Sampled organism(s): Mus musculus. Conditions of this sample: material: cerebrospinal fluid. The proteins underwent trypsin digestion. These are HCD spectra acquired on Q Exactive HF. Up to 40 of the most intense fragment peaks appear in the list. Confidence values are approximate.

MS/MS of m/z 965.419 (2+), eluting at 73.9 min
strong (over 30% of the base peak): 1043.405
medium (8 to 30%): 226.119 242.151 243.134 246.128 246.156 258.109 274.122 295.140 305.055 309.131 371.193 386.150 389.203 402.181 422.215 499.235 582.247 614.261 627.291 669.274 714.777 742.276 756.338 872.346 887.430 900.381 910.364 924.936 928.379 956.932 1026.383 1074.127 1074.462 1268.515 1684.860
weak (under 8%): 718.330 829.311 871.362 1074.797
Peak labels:
389.203 → y3
887.430 → y7
309.131 → b3
422.215 → b4
582.247 → b5
742.276 → b6
829.311 → b7
928.379 → b8
1043.405 → b9
1268.515 → b11
714.777 → b12++
243.134 → y2-H2O
371.193 → y3-H2O
910.364 → b8-H2O
1026.383 → b9-NH3
900.381 → a8
226.119 → int PQ
242.151 → int LQ
246.128 → int LC(cam)-CO
258.109 → int QE
274.122 → int LC(cam)
386.150 → int PQC(cam)
402.181 → int QC(cam)L
499.235 → int PQC(cam)L
627.291 → int PQC(cam)LQ
756.338 → int PQC(cam)LQE
Proposed peptide: NGHLC(cam)C(cam)SVDPQC(cam)LQEL
Reliability: confident
Other candidates: n/a
Modifications: carbamidomethylation on C5, carbamidomethylation on C6 and carbamidomethylation on C12 | Monoisotopic mass: 1928.8179 Da | Matched intensity: 74% | Bond coverage: 10 of 15 | Organism: Mus musculus | Neutral mass: 1928.823 Da | Order not fixed by the main ion series: N1-H3, P10-Q11, Q14-L16